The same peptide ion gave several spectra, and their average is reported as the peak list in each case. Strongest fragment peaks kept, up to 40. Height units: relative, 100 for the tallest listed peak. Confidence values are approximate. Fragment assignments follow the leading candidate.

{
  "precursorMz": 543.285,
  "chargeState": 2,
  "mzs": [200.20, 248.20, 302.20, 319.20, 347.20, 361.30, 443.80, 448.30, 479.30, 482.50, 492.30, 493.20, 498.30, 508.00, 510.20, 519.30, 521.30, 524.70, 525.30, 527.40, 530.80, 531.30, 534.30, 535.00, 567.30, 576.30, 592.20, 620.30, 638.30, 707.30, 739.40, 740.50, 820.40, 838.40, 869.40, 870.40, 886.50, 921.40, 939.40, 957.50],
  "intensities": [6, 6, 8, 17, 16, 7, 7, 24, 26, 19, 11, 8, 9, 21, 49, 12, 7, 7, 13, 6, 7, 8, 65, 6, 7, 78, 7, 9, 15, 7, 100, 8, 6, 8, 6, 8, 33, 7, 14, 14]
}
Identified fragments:
y2 +TK 248.20
y3 +L 361.30
y4 +S 448.30
y5 +A 519.30
y6 +G 576.30
y7 +Y 739.40
y8 +F 886.50
y8++ 443.80
y9 +A 957.50
y9++ 479.30
b3 +GAA 200.20
b4 +F 347.20
b5 +Y 510.20
b6 +G 567.30
b7 +A 638.30
b9 +SL 838.40
b10 +T 939.40
y8-NH3 869.40
b5-H2O 492.30
b7-H2O 620.30
b8-H2O 707.30
b9-H2O 820.40
b10-H2O 921.40
a4 319.20
precursor-H2O++ 534.30
y7 isotope 740.50
Proposed peptide: GAAFYGASLTK
Confidence: firm, 99%
Could also be: none
Calculated mass: 1084.5553 Da | Explained intensity: 81% | Bond coverage: 9 of 10 | From protein: Heat shock protein 70 homolog lhs1 (SPAC1F5.06, Q10061) | Taxon: Schizosaccharomyces pombe

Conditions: Sample from Schizosaccharomyces pombe. Fragmentation method: CID. Expect fragment mass errors of up to 0.5 m/z.